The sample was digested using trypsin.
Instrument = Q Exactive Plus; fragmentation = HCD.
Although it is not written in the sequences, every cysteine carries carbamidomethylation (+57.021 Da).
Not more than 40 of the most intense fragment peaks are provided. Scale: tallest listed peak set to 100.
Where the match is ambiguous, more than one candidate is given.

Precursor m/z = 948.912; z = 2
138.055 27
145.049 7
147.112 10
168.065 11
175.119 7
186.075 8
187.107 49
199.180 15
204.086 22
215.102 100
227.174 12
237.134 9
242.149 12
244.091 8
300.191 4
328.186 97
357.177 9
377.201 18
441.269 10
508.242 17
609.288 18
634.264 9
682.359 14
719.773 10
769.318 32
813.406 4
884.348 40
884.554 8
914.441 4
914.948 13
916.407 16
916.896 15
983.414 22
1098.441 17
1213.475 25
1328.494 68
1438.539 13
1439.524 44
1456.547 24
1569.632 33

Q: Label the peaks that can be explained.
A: {"147.11": "y1 +K", "377.20": "y3 +TE", "508.24": "y4 +M", "609.29": "y5 +T", "769.32": "y6 +C", "884.35": "y7 +D", "983.41": "y8 +V", "1098.44": "y9 +D", "1213.48": "y10 +D", "1328.49": "y11 +D", "1456.55": "y12 +Q", "1569.63": "y13 +L", "215.10": "b2 +DV", "328.19": "b3 +I", "441.27": "b4 +L", "1438.54": "y12-H2O", "1439.52": "y12-NH3", "719.77": "y12-H2O^2", "187.11": "a2", "300.19": "a3", "199.18": "int. IL-CO", "227.17": "int. IL", "242.15": "int. LQ", "244.09": "int. QD", "357.18": "int. LQD"}

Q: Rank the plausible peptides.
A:
1) DVILQDDDVDCTMTEK [99%]

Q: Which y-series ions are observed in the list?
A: y1, y3, y4, y5, y6, y7, y8, y9, y10, y11, y12 and y13.

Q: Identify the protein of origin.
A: Protein kinase C epsilon type (Prkce, P16054), residues 442 to 457.

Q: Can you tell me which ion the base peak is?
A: It is b2 at m/z 215.102: the first 2 residues (DV), charge 1+.